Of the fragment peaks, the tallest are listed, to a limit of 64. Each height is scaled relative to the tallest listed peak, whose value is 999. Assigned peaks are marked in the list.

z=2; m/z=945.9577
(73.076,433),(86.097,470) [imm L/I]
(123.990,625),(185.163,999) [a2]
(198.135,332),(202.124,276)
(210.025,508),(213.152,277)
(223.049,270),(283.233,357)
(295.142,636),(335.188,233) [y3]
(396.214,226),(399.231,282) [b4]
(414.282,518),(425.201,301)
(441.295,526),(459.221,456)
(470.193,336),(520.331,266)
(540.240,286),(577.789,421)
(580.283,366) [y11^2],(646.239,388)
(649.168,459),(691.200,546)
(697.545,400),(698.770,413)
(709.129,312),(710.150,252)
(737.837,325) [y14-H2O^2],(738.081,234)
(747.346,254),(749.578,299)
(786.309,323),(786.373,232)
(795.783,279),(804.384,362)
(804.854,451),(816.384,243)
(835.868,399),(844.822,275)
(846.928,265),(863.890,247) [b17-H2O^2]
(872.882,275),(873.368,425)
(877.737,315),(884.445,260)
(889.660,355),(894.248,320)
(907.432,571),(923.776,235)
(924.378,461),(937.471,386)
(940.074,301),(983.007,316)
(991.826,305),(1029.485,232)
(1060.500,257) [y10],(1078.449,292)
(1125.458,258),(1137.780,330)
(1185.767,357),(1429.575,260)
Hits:
1. VLADEGFVHLTDSGDSTK (0.60)

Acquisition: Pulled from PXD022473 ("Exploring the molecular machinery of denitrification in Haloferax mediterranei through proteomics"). The biological source of the sample is Haloferax mediterranei ATCC 33500. Sample conditions: strain: R-4 (ATCC 33500); material: membrane fraction (detergent micelles); genotype: wild type; treatment: anaerobic with 50 mM nitrate (denitrifying); time: 6 days anaerobic incubation; medium: 20% salt water with 0.5% yeast extract; extract: Triton X-100 solubilised membrane proteins; method: reversed-phase peptide LC, positive ESI QTOF, Auto MS/MS. The digesting enzyme was trypsin. Acquired with CID fragmentation.